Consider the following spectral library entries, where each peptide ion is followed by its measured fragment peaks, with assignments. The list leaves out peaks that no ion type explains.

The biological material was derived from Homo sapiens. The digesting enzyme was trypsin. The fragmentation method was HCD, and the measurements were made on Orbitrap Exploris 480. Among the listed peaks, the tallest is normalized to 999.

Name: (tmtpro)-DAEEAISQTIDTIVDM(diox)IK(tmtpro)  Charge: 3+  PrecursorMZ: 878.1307
183.1127 67 internal-IS-H2O
187.1438 168 internal-TI-CO
197.1282 75 internal-TI-H2O
201.1227 61 internal-IS
215.1384 172 internal-TI
216.0975 105 internal-SQ
217.0816 69 internal-DT
305.2141 141 tag ion
312.1548 74 internal-TID-H2O
330.1657 84 internal-TID
378.1324 75 internal-VDM(diox)
420.2410 84 b1
451.3193 963 y1
491.2762 64 b2
564.4032 288 y2
620.3192 111 b3
727.4331 201 y3
749.3628 363 b4
820.3989 972 b5
842.4595 517 y4
933.4824 999 b6
941.5288 748 y5
1002.5029 146 b7-H2O
1020.5151 269 b7
1054.6217 144 y6
1130.5641 94 b8-H2O
1148.5742 101 b8
1155.6584 67 y7
1231.6127 116 b9-H2O
1249.6238 90 b9
1270.6870 184 y8
Confidence: probable

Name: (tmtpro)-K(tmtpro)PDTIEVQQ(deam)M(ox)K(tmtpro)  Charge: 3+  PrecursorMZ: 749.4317
305.2141 350 tag ion
369.2612 323 b1^2
451.3193 471 y1
475.3009 554 b3^2
525.8243 230 b4^2
534.3563 336 y2-CH4SO
582.3634 269 b5^2
598.3549 141 y2
646.8884 999 b6^2
663.3979 175 y3-CH4SO
696.4229 409 b7^2
727.3964 159 y3
728.1008 616 precursor-CH4SO^3
737.5161 416 b1
760.4515 238 b8^2
791.4581 286 y4-CH4SO
824.9726 183 b9^2
855.4532 165 y4
890.5263 176 y5-CH4SO
949.5961 90 b3
954.5265 78 y5
1019.5670 170 y6-CH4SO
1083.5651 90 y6
1233.7026 122 y8-CH4SO
1292.7728 131 b6
1445.7795 296 y10-CH4SO
1509.7783 117 y10
Confidence: confident

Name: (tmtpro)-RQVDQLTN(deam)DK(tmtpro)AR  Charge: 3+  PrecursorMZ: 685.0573
112.0866 62 Imm-R-NH3
175.1186 413 y1
305.2138 63 tag ion
339.7320 337 y3^2
397.2452 665 y4^2
402.2374 310 b4^2
454.7584 332 y5^2
461.3145 88 b1
466.2672 94 b5^2
522.8085 63 b6^2
573.3319 56 b7^2
616.8464 84 y8-H2O^2
617.3391 82 y8-NH3^2
625.8527 328 y8^2
630.8463 164 b8^2
678.4568 130 y3
679.0539 406 precursor-H2O^3
679.3833 930 precursor-NH3^3
776.4572 65 y4-NH3
786.4404 160 b4-NH3
793.4823 254 y4
803.4675 999 b4
908.5088 112 y5
931.5184 86 b5
1009.5551 107 y6
1117.6603 95 a7
1145.6578 104 b7
1243.6600 64 b8-NH3
1250.7019 117 y8
1260.6847 665 b8
1375.7106 268 b9
Confidence: confident

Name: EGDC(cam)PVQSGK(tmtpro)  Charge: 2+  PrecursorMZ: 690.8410
169.0605 50 b2-H2O
169.1333 474 internal-PV-CO
197.1281 142 internal-PV
216.0977 28 internal-QS
228.1336 36 internal-VQ
248.0692 22 internal-DC(cam)-CO
258.0900 33 internal-C(cam)P
276.0642 57 internal-DC(cam)
284.0872 200 b3-H2O
302.0978 95 b3
305.2140 57 tag ion
325.1866 136 internal-PVQ
333.0860 49 internal-GDC(cam)
357.1585 125 internal-C(cam)PV
412.2188 29 internal-PVQS
434.1330 69 a4
444.1175 178 b4-H2O
451.3192 157 y1
451.7660 54 y6-NH3^2
460.2794 103 y6^2
462.1280 112 b4
508.3405 604 y2
540.2948 35 y7^2
541.1702 33 b5-H2O
559.1808 69 b5
577.3621 31 y3-H2O
595.3724 999 y3
640.2377 25 b6-H2O
658.2487 52 b6
705.4211 115 y4-H2O
706.4041 376 y4-NH3
723.4308 601 y4
822.4984 146 y5
901.5398 25 y6-H2O
902.5260 41 y6-NH3
919.5513 425 y6
Confidence: confident

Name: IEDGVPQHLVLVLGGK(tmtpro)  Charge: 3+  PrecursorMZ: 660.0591
110.0710 138 Imm-H
171.1124 38 internal-LG
185.1644 114 internal-LV-CO
213.1592 71 internal-LV
215.1385 240 a2
226.1181 67 internal-PQ
243.1334 177 b2
251.1497 50 internal-HL
272.1234 57 internal-DGV
284.0866 23 internal-EDG-H2O
302.0978 41 internal-EDG
305.2137 76 tag ion
350.2180 50 internal-HLV
358.1597 52 b3
363.1769 117 internal-PQH
401.1656 51 internal-EDGV
415.1810 45 b4
438.7130 37 b8^2
451.3189 186 y1
463.3027 30 internal-HLVL
476.2605 180 internal-PQHL
486.2544 66 b9-H2O^2
495.2541 46 b9^2
508.3402 308 y2
514.2504 36 b5
565.3614 999 y3
575.3283 181 internal-PQHLV
678.4454 390 y4
688.4124 243 internal-PQHLVL
777.5136 104 y5
876.4191 109 b8
890.5969 92 y6
961.5082 25 a9
989.5035 122 b9
989.6643 60 y7
1088.5717 178 b10
1201.6555 141 b11
1300.7303 38 b12
Confidence: confident

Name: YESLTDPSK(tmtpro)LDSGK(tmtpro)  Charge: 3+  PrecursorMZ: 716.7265
136.0754 738 Imm-Y
173.1280 229 internal-SL-CO
185.0914 44 internal-PS
199.0709 52 internal-ES-H2O
201.1229 165 internal-SL
217.0813 69 internal-ES
265.1176 453 a2
284.1598 76 internal-SLT-H2O
293.1125 461 b2
302.1703 65 internal-SLT
305.2137 155 tag ion
312.1550 59 internal-ESL-H2O
330.1648 30 internal-ESL
362.1339 309 b3-H2O
380.1443 308 b3
417.1965 45 internal-SLTD
451.3188 125 y1
475.2183 42 b4-H2O
508.3401 156 y2
595.3723 358 y3
599.3821 54 internal-PSK(tmtpro)-H2O
617.3931 78 internal-PSK(tmtpro)
628.3954 92 y6^2
661.4174 31 internal-K(tmtpro)LD
671.9116 107 y7^2
710.3989 310 y4
720.4377 999 y8^2
730.4764 77 internal-PSK(tmtpro)L
732.4183 40 internal-DPSK(tmtpro)
748.4477 30 internal-SK(tmtpro)LD
777.9510 171 y9^2
823.4821 200 y5
828.4745 194 y10^2
845.5030 178 internal-PSK(tmtpro)LD
885.0154 31 y11^2
928.5325 81 y12^2
Confidence: confident